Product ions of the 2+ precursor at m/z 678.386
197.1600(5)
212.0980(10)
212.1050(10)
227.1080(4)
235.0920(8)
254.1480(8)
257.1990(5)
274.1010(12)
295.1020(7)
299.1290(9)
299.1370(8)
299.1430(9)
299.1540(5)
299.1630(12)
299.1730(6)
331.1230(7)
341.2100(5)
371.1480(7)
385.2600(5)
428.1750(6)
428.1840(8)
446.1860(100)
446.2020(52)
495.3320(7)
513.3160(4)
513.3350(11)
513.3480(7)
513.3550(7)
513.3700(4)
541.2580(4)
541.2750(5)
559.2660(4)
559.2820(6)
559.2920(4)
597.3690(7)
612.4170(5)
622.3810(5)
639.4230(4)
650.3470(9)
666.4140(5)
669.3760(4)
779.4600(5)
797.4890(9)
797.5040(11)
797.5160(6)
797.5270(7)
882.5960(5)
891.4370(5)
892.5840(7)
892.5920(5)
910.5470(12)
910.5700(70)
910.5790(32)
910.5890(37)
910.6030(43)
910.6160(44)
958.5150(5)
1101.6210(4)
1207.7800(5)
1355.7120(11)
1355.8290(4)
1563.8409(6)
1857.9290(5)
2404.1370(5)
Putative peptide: LGQVKASLLPGGSE - 0.90
PTMs: none | Molecular formula: C59H102N16O20 | Calculated monoisotopic mass: 1354.7456 Da | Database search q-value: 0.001 | Precursor neutral mass: 1354.757 Da
Fragment assignments:
197.1600(5) ?
212.0980(10) ?
212.1050(10) internal-PGG
227.1080(4) ?
235.0920(8) y2
254.1480(8) ?
257.1990(5) ?
274.1010(12) y3-H2O
295.1020(7) ?
299.1290(9) ?
299.1370(8) internal-PGGS
299.1430(9) ?
299.1540(5) ?
299.1630(12) ?
299.1730(6) b3
331.1230(7) y4-H2O
341.2100(5) ?
371.1480(7) ?
385.2600(5) ?
428.1750(6) y5-H2O
428.1840(8) ?
446.1860(100) y5
446.2020(52) ?
495.3320(7) ?
513.3160(4) ?
513.3350(11) ?
513.3480(7) ?
513.3550(7) ?
513.3700(4) ?
541.2580(4) y6-H2O
541.2750(5) ?
559.2660(4) y6
559.2820(6) ?
559.2920(4) ?
597.3690(7) b6
612.4170(5) ?
622.3810(5) ?
639.4230(4) ?
650.3470(9) ?
666.4140(5) ?
669.3760(4) precursor-H2O 2+
779.4600(5) ?
797.4890(9) b8
797.5040(11) ?
797.5160(6) ?
797.5270(7) ?
882.5960(5) ?
891.4370(5) ?
892.5840(7) ?
892.5920(5) ?
910.5470(12) ?
910.5700(70) b9
910.5790(32) ?
910.5890(37) ?
910.6030(43) ?
910.6160(44) ?
958.5150(5) y10
1101.6210(4) ?
1207.7800(5) ?
1355.7120(11) ?
1355.8290(4) ?
1563.8409(6) ?
1857.9290(5) ?
2404.1370(5) ?

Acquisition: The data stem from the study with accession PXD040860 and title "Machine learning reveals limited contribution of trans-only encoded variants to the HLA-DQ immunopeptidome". The sample is from Homo sapiens. The sample: run type: fraction series; strain: IHW09075; material: HLA-homozygous B lymphoblastoid cells; medium: RPMI with 15% fetal bovine serum and sodium pyruvate; extract: HLA-DQ-bound peptides (SPVL3 antibody affinity eluate); fraction: RP-HPLC fraction 20. Prep note: protease digestion skipped. Mass spectrometer: TripleTOF 5600.